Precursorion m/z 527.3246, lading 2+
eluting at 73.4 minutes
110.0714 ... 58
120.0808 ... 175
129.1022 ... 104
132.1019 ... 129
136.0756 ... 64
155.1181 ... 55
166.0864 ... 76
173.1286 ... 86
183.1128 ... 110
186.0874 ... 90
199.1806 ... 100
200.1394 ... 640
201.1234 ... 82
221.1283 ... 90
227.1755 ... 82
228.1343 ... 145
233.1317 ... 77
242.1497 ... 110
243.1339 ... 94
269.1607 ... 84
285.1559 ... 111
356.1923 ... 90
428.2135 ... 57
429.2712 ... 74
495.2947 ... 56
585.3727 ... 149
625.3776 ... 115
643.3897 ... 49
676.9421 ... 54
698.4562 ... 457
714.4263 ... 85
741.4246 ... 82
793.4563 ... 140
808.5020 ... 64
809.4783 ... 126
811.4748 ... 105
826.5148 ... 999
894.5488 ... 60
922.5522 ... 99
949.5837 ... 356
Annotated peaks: 132.1019 = y1, 173.1286 = internal-SL-CO, 183.1128 = internal-SL-H2O, 200.1394 = a2, 201.1234 = internal-SL, 227.1755 = y2-H2O, 228.1343 = b2, 242.1497 = internal-LQ, 356.1923 = b3, 429.2712 = y4, 585.3727 = y5, 625.3776 = b5, 698.4562 = y6, 808.5020 = y7-H2O, 826.5148 = y7, 894.5488 = a8, 922.5522 = b8
Match: NLQLRPSLI (prob. 99%)
Modified residues: none; Elemental formula: C47H84N14O13; Theoretical neutral mass: 1052.6342 Da; Error: +0.4 ppm; Matched intensity: 60%; Cleavages seen: 5 of 8; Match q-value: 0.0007; Protein: Glutathione S-transferase kappa 1 (GSTK1, Q9Y2Q3); Observed mass: 1052.635 Da; Order not fixed by the main ion series: N1-L2, P6-L8

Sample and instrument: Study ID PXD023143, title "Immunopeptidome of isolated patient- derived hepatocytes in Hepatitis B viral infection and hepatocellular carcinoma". Origin (species): Homo sapiens. The sample: extract: HLA-I bound peptides (immunoprecipitation). Enzyme field: none; sample not digested. Fragmentation by HCD; spectra measured on Orbitrap Fusion Lumos.